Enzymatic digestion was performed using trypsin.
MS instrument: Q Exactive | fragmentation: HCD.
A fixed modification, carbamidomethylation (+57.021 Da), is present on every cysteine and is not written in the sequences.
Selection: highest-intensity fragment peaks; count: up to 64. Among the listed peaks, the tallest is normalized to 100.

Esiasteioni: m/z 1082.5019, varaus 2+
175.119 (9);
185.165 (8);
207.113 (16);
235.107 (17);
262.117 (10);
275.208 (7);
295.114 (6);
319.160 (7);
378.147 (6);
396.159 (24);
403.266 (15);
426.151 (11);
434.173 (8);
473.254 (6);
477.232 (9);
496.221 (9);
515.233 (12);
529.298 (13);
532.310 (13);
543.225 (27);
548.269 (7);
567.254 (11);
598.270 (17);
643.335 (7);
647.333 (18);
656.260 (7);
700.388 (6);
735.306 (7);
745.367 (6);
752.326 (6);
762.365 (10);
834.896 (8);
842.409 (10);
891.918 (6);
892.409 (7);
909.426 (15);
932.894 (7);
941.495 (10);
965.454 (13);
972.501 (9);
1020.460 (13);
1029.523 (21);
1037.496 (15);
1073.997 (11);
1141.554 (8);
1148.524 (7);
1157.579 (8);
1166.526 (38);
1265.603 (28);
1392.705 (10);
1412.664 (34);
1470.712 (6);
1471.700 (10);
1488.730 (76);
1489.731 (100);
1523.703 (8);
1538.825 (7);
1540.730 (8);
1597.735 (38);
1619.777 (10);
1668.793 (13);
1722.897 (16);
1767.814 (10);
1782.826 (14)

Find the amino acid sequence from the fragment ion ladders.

The precursor at m/z 1082.5019 with charge 2+ has a neutral mass of 2162.989 Da.

From a start of water plus a proton (19.018), the y ions read from the C-terminal end:
y2 275.208: +256.190 = a gap consistent with K + K
y(n) 403.266: +128.058 = possibly Q, or A + G (order not shown)
y(n) 532.310: +129.044 = E
y(n) 647.333: +115.023 = D
y(n) 762.365: +115.032 = D
y(n) 909.426: +147.061 = F
y(n) 1037.496: +128.070 = Q
y(n) 1166.526: +129.030 = E
y(n) 1265.603: +99.077 = V
y(n) 1412.664: +147.061 = F
y(n) 1540.730: +128.066 = Q
y(n) 1597.735: +57.005 = G
y(n) 1782.826: +185.091 = possibly A + N, or G + Q (order not shown)
From the final y ion to the full peptide (MH+): 381.17 = an unassigned stretch

The b ladder begins at 1.007 (a proton) and is read from the N-terminus:
b2 235.107: +234.100 = possibly A + Y, or F + S, or H + P (order not shown)
b4 496.221: +261.114 = possibly F + N (order not shown)
b5 567.254: +71.033 = A
b7 752.326: +185.072 = possibly A + N, or G + Q (order not shown)

The complement of y 1782.826 lies 147.07 from b 235.107: F
The complement of y 1782.826 lies 114.04 from b 496.221: N

That gives [234.100 Da]FNAGQFVEQFDDE[128.058 Da][256.190 Da]; these steps do not settle the rest.

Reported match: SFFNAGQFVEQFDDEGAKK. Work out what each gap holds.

Gap 234.100 -> SF (234.100)
Gap 128.058 -> GA (128.059)
Gap 256.190 -> KK (256.190)
Its calculated mass is 2162.991 Da, and the precursor gives 2162.989.

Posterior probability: 0.99
Labelled peaks:
| m/z | ion |
|---|---|
| 207.113 | a2 |
| 235.107 | b2 |
| 262.117 | internal FN |
| 275.208 | y2 |
| 403.266 | y4 |
| 496.221 | b4 |
| 532.310 | y5 |
| 567.254 | b5 |
| 647.333 | y6 |
| 735.306 | b7-NH3 |
| 752.326 | b7 |
| 762.365 | y7 |
| 834.896 | y15++ |
| 891.918 | y16++ |
| 892.409 | y8-NH3 |
| 909.426 | y8 |
| 965.454 | y17++ |
| 1020.460 | y9-NH3 |
| 1037.496 | y9 |
| 1073.997 | parent-NH3++ |
| 1148.524 | y10-H2O |
| 1166.526 | y10 |
| 1265.603 | y11 |
| 1412.664 | y12 |
| 1523.703 | y13-NH3 |
| 1540.730 | y13 |
| 1597.735 | y14 |
| 1668.793 | y15 |
| 1782.826 | y16 |